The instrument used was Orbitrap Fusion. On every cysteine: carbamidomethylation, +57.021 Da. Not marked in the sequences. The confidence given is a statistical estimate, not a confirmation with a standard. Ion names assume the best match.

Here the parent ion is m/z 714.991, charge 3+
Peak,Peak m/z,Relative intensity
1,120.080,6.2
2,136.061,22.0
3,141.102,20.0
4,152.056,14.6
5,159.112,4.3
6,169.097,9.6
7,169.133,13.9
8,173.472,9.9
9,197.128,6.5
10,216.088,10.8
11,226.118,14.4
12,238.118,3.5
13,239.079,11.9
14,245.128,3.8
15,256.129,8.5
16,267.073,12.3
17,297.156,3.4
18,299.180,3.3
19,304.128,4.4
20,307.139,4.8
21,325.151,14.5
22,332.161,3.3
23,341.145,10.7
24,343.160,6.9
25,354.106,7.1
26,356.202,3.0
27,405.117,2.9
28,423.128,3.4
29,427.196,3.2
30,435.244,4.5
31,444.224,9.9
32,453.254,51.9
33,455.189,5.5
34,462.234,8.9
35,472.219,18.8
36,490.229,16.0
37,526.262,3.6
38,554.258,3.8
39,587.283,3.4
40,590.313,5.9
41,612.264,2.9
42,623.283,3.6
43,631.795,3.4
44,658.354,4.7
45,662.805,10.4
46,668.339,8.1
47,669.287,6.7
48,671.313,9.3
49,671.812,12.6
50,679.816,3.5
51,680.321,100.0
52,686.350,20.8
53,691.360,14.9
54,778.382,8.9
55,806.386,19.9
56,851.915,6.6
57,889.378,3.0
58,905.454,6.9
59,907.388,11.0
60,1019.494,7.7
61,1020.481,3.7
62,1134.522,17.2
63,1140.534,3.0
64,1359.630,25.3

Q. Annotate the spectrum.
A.
imm(F)	120.080
b2-H3PO4	169.097
internal PV-CO	169.133
internal PV	197.128
internal PQ	226.118
a2	239.079
internal FP	245.128
b3-H3PO4	256.129
b2	267.073
y3	299.180
internal SFP	332.161
internal PQD	341.145
b4-H3PO4	343.160
b3	354.106
y4	356.202
b4-H2O	423.128
y5-H2O	435.244
y9-H2O^2+	444.224
y5	453.254
internal PQDN	455.189
b5-H3PO4	490.229
internal PQDNV	554.258
b6-H3PO4	587.283
y6	590.313
y12-NH3^2+	623.283
y12^2+	631.795
internal PQDNVD	669.287
y13-H2O^2+	671.313
y13-NH3^2+	671.812
y13^2+	680.321
b7-H3PO4	686.350
y7	691.360
y15^2+	778.382
y8	806.386
y16^2+	851.915
y9	905.454
y10	1019.494
y10 iso1	1020.481
y11	1134.522
b11-H3PO4	1140.534
y13	1359.630

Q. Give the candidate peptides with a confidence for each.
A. S[+79.9663]VSSFPVPQDNVDTHPGSGK[+8.0142]
How sure: confident, 98%
Other possibilities: n/a

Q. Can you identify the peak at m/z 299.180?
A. m/z: 299.180 | Ion: y3 | Description: the last 3 residues (SGK), charge 1+

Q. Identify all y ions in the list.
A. y3, y4, y5, y6, y7, y8, y9, y10, y11, y12, y13, y15 and y16.

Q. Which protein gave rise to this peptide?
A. Autophagy-related protein 16-1 (ATG16L1, Q676U5), residues 287 to 306.

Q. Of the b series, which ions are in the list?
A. b2 and b3.